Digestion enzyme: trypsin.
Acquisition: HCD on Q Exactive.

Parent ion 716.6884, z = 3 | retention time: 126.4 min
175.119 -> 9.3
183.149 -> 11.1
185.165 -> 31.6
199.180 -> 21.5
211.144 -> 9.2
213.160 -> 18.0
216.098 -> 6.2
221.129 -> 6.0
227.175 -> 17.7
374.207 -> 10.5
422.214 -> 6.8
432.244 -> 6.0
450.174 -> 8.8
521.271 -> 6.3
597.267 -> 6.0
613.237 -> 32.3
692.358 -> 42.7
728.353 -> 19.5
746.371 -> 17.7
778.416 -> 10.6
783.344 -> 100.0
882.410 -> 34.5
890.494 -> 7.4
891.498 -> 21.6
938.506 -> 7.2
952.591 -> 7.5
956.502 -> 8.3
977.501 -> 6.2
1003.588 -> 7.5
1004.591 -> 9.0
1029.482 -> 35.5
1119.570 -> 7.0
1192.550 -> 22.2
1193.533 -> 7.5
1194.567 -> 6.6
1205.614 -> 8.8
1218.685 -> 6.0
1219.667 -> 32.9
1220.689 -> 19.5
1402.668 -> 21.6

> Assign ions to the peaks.
y1+ +R = 175.119, y3+ +C(+57.02)D = 450.174, y4+ +Y = 613.237, y6+ +GL = 783.344, y7+ +V = 882.410, y8+ +F = 1029.482, y9+ +Y = 1192.550, y11+ +PL = 1402.668, b2+ +QS = 216.098, b8+ = 746.371, b10+ +PL = 956.502, b11+ +Y = 1119.570, b8-H2O+ = 728.353, b10-H2O+ = 938.506, internal LP-CO = 183.149, internal LP = 211.144, internal PLY = 374.207, internal PLYF = 521.271

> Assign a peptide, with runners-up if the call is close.
QSGSTTALPLYFVGLYC(+57.02)DR (prob. 99%)

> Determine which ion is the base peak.
The peak at m/z 783.344 is y6+: the last 6 residues (GLYCDR), charge 1+.

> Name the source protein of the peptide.
Large ribosomal subunit protein mL44 (Mrpl44, Q9CY73), residues 260 to 278.

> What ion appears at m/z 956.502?
The signal at m/z 956.502 corresponds to b10+, namely the first 10 residues (QSGSTTALPL), charge 1+.

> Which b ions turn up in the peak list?
b2, b8, b10 and b11.